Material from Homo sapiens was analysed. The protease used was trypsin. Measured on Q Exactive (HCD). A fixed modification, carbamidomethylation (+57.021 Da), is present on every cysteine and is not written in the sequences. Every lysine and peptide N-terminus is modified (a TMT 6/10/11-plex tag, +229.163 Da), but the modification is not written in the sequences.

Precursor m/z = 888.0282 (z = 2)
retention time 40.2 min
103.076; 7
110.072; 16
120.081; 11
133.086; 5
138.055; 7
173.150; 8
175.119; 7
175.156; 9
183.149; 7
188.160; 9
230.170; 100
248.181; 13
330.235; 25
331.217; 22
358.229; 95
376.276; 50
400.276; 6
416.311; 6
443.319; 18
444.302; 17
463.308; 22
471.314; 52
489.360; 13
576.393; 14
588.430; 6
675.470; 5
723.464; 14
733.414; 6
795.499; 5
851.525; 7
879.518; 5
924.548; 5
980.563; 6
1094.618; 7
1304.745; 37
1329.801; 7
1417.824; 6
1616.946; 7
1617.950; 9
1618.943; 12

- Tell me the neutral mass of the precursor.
  1774.042 Da, where the mass equals 2 times (m/z − 1.00728).

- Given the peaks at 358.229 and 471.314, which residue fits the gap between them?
  Measured gap 113.085 versus residue mass 113.084: a match to leucine or isoleucine (L/I).

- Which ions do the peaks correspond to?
  376.28 -> y1, 463.31 -> y2, 576.39 -> y3, 723.46 -> y4, 851.53 -> y5, 980.56 -> y6, 1094.62 -> y7, 1304.75 -> y9, 1417.82 -> y10, 358.23 -> b1, 471.31 -> b2, 795.50 -> b5, 924.55 -> b6, 330.24 -> a1, 443.32 -> a2, 879.52 -> precursor-NH3^2, 120.08 -> F immonium, 230.17 -> cleaved tag

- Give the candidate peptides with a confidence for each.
  QIPLNEQFLSK
Confidence: 99%
Next best: nothing close

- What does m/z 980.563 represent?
  The signal at m/z 980.563 corresponds to y6, namely the last 6 residues (EQFLSK), charge 1+.

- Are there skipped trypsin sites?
  The peptide contains none.